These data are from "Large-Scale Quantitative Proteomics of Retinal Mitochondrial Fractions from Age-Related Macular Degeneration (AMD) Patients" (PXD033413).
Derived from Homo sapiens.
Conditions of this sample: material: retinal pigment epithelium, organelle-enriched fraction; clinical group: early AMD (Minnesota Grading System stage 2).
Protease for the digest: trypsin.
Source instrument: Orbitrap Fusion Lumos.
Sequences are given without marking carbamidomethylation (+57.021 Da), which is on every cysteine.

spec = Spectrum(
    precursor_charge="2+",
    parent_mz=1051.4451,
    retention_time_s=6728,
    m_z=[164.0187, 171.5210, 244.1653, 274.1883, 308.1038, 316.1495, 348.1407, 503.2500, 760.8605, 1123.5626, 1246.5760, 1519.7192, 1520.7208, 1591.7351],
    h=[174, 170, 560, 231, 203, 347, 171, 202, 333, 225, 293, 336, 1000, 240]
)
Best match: SLDATCDVACLMFDGSDPK (prob. 0.60)
Assignments:
  244.1653 y_2
  316.1495 b_3
  503.2500 y_5